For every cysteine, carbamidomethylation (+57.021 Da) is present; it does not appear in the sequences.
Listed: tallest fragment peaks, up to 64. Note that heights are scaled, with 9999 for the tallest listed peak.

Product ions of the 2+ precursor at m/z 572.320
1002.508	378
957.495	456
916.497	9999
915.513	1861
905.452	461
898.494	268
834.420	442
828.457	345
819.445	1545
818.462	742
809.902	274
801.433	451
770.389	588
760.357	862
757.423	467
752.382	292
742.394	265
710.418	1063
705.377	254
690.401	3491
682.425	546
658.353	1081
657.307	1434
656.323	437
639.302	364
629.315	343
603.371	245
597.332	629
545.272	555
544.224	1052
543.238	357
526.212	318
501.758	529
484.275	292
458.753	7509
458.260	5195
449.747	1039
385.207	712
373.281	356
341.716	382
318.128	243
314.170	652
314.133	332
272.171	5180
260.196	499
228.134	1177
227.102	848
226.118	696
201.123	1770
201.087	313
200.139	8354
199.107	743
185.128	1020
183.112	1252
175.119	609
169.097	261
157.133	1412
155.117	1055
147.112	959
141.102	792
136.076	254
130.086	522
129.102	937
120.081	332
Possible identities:
- NIPQ(+0.98)STEILK: 50%
- NIPQSTEILK isolated at M+1: 40%
Either deamidation, or the instrument picked a heavier isotope.
Protein's organism: Homo sapiens
Measured neutral mass: 1142.625 Da
Matched peaks, taking the likeliest candidate: 129.102 -> y1-H2O, 130.086 -> y1-NH3, 147.112 -> y1, 199.107 -> internal PQ(+0.98)-CO, 200.139 -> a2, 227.102 -> internal PQ(+0.98), 228.134 -> b2, 260.196 -> y2, 314.133 -> internal PQ(+0.98)S, 318.128 -> internal Q(+0.98)ST, 373.281 -> y3, 449.747 -> y8-H2O++, 458.753 -> y8++, 544.224 -> internal PQ(+0.98)STE, 603.371 -> y5, 657.307 -> internal PQ(+0.98)STEI, 690.401 -> y6, 801.433 -> y7-H2O, 819.445 -> y7, 898.494 -> y8-H2O, 916.497 -> y8

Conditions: The sample originates from Homo sapiens. The digestion used trypsin. The peptide ions were fragmented by HCD.